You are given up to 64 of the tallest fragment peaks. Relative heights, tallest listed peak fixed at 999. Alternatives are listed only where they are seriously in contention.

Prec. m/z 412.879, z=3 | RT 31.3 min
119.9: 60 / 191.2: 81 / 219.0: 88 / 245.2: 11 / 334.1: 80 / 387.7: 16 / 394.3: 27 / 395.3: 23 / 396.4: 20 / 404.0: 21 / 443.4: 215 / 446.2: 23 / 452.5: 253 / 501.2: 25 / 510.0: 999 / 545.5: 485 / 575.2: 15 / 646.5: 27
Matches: {"FADEKAEWLK": 0.99}
Modified residues: none | Chemical formula: C58H85N13O17 | Explained intensity: 92% | Cleavages seen: 6 of 9 | Residues whose order the peaks leave open: E4-K5, W8-K10
Peak assignments: 446.2 (y3); 575.2 (y4); 646.5 (y5); 452.5 (y7++); 510.0 (y8++); 545.5 (y9++); 219.0 (b2); 334.1 (b3); 443.4 (y7-H2O++); 191.2 (a2)

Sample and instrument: Sample: Verticillium longisporum. Recorded for this sample: strain: Vl43; material: culture supernatant (exoproteome); medium: simulated xylem medium; time: 4 days in test medium after 4 days pre-culture. Proteolysis: trypsin. The measurements used LTQ Orbitrap Velos as the mass spectrometer and CID for fragmentation. The fragment scans are low resolution (about ±0.5 m/z).